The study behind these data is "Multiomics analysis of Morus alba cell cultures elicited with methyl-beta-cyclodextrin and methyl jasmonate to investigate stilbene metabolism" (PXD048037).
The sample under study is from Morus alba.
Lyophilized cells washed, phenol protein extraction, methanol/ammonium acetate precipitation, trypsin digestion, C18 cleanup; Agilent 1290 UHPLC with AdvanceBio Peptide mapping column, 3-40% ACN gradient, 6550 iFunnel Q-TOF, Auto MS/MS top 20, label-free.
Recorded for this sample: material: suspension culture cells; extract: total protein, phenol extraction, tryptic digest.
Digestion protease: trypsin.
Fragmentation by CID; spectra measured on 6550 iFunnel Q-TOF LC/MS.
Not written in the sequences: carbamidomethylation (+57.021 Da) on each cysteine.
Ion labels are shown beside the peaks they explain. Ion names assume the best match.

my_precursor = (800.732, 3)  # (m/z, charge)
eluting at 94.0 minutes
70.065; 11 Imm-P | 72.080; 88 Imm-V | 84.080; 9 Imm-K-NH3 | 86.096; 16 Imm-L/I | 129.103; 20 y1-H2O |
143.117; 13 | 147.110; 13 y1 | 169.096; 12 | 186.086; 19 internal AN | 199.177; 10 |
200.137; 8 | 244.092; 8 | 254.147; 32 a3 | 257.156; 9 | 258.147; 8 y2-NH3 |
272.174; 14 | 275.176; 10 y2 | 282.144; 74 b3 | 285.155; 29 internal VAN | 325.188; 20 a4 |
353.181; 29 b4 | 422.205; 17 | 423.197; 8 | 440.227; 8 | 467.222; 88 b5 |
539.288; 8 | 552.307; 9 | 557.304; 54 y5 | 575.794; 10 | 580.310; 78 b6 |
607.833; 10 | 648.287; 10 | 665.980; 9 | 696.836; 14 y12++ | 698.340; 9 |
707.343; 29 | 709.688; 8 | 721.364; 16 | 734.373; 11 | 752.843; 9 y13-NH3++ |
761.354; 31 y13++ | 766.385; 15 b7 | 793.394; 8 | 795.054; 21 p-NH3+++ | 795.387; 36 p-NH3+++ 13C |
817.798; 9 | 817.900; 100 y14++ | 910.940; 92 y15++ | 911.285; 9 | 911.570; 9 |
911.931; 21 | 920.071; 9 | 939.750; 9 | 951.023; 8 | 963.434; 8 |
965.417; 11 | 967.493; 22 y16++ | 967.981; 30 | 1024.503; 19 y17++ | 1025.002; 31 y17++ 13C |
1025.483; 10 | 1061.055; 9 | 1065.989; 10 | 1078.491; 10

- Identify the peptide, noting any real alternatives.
  1. [-17.0265]-QAVANLWIEVEAHHFDPNAQK (99%)

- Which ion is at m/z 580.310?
  m/z 580.310: b6, the first 6 residues (QAVANL), charge 1+.